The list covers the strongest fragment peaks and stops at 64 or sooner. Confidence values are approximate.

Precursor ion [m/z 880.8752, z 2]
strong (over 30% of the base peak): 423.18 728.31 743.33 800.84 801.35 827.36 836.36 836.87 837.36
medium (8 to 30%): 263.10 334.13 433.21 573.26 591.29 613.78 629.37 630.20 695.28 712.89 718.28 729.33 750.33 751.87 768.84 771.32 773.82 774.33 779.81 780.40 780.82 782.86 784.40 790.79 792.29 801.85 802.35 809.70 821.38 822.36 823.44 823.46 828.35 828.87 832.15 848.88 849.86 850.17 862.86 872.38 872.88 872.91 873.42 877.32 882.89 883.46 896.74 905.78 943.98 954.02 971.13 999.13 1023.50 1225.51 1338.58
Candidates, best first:
* TLDC(+57.02)THPVEDGIM(+15.99)DAA [99%]
Error: -2.0 ppm; Matched intensity: 35%; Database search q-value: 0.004; Protein match: Large ribosomal subunit protein eL22 (RPL22, P35268); Species: Homo sapiens; Measured neutral mass: 1759.736 Da; Cleavage: one end was not made by the enzyme
Labelled peaks: [(423.18, "y4"), (837.36, "y8"), (773.82, "y14^2"), (591.29, "b5"), (728.31, "b6"), (1225.51, "b11"), (1338.58, "b12"), (743.33, "b13^2"), (800.84, "b14^2"), (836.36, "b15^2"), (573.26, "b5-18"), (729.33, "b6 M+1")]

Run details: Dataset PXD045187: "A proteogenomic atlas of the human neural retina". Sample species: Homo sapiens. Conditions of this sample: material: neural retina; clinical group: healthy (no visual impairment). Digestion enzyme: chymotrypsin. The peptides were measured on timsTOF Pro 2. Fragments were measured at unit resolution, so match them within 0.5 m/z.